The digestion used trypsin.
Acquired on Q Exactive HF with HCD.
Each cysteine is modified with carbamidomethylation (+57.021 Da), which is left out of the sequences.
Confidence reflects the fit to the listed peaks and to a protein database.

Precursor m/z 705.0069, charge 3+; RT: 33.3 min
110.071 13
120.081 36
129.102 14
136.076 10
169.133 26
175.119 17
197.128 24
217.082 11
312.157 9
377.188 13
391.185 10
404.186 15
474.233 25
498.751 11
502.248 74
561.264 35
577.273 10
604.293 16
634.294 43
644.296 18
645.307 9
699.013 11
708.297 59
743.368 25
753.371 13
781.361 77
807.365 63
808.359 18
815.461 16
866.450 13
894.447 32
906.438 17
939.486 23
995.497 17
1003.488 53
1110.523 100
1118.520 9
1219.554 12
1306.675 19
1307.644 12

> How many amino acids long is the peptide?
It contains 18 residues.

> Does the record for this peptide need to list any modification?
Yes, the peptide has oxidation on M13.

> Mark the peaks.
175.119: y1 +R
474.233: y4 +PSD
561.264: y5 +S
708.297: y6 +M[+15.9949]
807.365: y7 +V
404.186: y7²⁺
906.438: y8 +V
1003.488: y9 +P
502.248: y9²⁺
1118.520: y10 +D
1219.554: y11 +T
577.273: b4
634.294: b5 +G
781.361: b6 +F
391.185: b6²⁺
894.447: b7 +I
995.497: b8 +T
1110.523: b9 +D
604.293: b10²⁺ +P
644.296: y6-CH4SO
743.368: y7-CH4SO
939.486: y9-CH4SO
645.307: b11-NH3²⁺
753.371: a6
866.450: a7
169.133: internal PV-CO
197.128: internal PV
217.082: internal TD
312.157: internal DPV
120.081: immonium F
136.076: immonium Y

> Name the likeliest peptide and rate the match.
RYEQGFITDPVVM[+15.9949]SPSDR [firm]

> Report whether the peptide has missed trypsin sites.
Missed sites: 1, after R1.

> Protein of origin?
Inosine-5'-monophosphate dehydrogenase (IMPDH, A0A8D3DIS6), residues 162 to 179.

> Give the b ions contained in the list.
b4, b5, b6, b7, b8, b9 and b10.